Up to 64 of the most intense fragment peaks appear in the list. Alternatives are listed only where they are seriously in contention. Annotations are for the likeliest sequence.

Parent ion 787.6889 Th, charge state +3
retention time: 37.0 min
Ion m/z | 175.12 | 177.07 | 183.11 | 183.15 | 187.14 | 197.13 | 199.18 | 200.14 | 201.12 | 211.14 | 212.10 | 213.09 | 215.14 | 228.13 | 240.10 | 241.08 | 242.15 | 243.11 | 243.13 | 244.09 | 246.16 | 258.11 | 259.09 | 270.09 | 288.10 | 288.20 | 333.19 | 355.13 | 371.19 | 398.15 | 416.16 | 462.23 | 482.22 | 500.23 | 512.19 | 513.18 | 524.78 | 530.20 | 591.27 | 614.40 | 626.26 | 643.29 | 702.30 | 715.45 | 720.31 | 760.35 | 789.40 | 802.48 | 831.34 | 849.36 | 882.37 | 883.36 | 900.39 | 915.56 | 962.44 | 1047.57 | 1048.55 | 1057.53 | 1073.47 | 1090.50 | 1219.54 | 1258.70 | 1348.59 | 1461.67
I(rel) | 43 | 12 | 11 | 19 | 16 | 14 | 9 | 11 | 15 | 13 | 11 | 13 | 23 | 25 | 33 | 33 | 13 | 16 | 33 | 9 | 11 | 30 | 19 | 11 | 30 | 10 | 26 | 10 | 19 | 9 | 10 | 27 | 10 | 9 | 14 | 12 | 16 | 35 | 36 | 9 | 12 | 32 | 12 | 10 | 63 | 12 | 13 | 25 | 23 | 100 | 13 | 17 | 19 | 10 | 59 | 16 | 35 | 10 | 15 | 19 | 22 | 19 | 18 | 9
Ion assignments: 175.12 is y1 +R, 246.16 is y2 +A, 333.19 is y3 +S, 462.23 is y4 +E, 591.27 is y5 +E, 720.31 is y6 +E, 849.36 is y7 +E, 962.44 is y8 +L, 1090.50 is y9 +Q, 1219.54 is y10 +E, 1348.59 is y11 +E, 1461.67 is y12 +L, 288.10 is b2 +(+27.99)-MQ, 416.16 is b3 +Q, 530.20 is b4 +N, 643.29 is b5 +I, 900.39 is b7 +QE, 702.30 is y6-H2O, 831.34 is y7-H2O, 1073.47 is y9-NH3, 270.09 is b2-H2O, 398.15 is b3-H2O, 512.19 is b4-H2O, 513.18 is b4-NH3, 626.26 is b5-NH3, 882.37 is b7-H2O, 883.36 is b7-NH3, 200.14 is int NI-CO, 215.14 is int EL-CO, 228.13 is int NI, 240.10 is int QE-H2O, 241.08 is int EE-H2O, 242.15 is int IQ, 243.11 is int QN, 243.13 is int EL, 258.11 is int QE, 259.09 is int EE, 371.19 is int IQE, 500.23 is int QELE
Possible sequences:
1) (+27.99)-MQQNIQELEEQLEEEESAR 40%
Measured neutral mass: 2360.045 Da

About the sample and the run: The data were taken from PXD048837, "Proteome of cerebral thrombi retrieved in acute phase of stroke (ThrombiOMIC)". The sample was obtained from Homo sapiens. Conditions of this sample: material: cerebral thrombus; clinical group: acute ischemic stroke with large vessel occlusion; treatment: mechanical thrombectomy; extract: gel portion 130-40 kDa, in-gel tryptic digest. Protein digestion was performed with trypsin. The fragmentation method was HCD, and the measurements were made on Q Exactive.